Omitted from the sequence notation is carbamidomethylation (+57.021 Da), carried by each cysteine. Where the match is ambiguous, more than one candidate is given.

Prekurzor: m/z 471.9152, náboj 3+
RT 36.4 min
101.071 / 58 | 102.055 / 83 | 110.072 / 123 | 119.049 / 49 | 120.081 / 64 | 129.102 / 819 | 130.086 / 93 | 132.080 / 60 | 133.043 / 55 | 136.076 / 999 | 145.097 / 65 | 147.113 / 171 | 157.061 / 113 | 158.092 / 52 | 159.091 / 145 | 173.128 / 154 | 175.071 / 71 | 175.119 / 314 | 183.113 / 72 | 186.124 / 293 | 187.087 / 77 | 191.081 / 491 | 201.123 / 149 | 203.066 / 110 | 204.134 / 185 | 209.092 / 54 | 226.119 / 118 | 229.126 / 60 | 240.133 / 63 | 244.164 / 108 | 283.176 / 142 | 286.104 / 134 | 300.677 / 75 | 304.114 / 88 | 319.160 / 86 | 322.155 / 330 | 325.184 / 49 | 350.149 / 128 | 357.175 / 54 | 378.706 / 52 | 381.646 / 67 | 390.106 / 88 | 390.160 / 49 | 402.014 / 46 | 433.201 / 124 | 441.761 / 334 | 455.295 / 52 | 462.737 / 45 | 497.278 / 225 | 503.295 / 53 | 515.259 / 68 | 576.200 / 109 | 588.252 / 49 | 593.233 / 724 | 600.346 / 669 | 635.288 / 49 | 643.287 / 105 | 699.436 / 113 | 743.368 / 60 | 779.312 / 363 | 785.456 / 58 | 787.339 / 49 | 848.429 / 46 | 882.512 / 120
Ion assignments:
175.12  y1
503.30  y5
600.35  y6
300.68  y6++
785.46  y8
882.51  y9
441.76  y9++
203.07  b2
304.11  b3
158.09  y1-NH3
497.28  y10-H2O++
286.10  b3-H2O
175.07  a2
283.18  int(PGK)
325.18  int(PGVA)
102.06  Imm-E
Peptide matches:
- SDTVEPGKPGVATR (prob. 99%)
Modified residues: none; Molecular formula: C59H100N18O22; Monoisotopic mass: 1412.7260 Da; Error: -1.5 ppm; Intensity explained: 26%; Cleavages seen: 7 of 13; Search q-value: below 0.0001; From protein: Rho family-interacting cell polarization regulator 2 (Ripor2, Q80U16); Protein's organism: Mus musculus; Measured neutral mass: 1412.724 Da; Order not fixed by the main ion series: S1-D2, V4-E5, G7-K8, G10-T13
Probable co-eluting peptide: YWCNDGK (2+, m/z 471.69): y1 147.11, y2 204.13, y3 319.16, b2 350.15, y4 433.20, y5 593.23, y6 779.31

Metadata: Sample species: Mus musculus. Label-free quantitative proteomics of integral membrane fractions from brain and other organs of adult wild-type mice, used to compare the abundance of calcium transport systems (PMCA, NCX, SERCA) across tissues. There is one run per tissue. Recorded for this sample: genotype: wild type; material: spleen; extract: integral membrane fraction (carbonate-extracted); time: adult. Cleavage enzyme: trypsin.